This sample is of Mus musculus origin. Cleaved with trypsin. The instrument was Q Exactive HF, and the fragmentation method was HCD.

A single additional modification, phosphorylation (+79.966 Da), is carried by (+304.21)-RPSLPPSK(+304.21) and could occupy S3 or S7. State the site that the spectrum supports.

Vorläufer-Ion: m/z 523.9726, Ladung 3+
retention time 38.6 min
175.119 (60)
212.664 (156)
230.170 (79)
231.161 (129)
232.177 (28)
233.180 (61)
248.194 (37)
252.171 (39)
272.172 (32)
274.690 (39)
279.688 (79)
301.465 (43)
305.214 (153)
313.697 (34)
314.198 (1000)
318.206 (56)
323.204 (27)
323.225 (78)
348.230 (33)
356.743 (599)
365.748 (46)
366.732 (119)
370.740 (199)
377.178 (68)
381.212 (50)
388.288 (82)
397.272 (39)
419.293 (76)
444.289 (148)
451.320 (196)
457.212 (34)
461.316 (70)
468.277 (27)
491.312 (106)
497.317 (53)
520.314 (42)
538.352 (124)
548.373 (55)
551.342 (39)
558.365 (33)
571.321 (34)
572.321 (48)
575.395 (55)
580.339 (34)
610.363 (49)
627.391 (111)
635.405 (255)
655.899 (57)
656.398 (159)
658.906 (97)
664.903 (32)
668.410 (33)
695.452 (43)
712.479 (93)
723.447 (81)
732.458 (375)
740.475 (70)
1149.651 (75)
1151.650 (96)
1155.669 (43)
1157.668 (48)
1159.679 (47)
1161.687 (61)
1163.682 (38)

Putting the modification on S3 matches y2 at 538.352, y3 at 635.405 and y4 at 732.458; putting it on S7 does not. The residue carrying it is S3: (+304.21)-RPS(+79.97)LPPSK(+304.21).

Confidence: 0.99
Peak annotations:
b1 2+ 231.16
b2 2+ 279.69
whole tag 305.21
b3-H3PO4 2+ 314.20
y3 2+ 318.21
y4 2+ 366.73
b4-H3PO4 2+ 370.74
y1 451.32
b1 461.32
precursor-H3PO4 3+ 491.31
y2 538.35
b2 558.37
b3-H3PO4 627.39
y3 635.41
y4 732.46
b4-H3PO4 740.48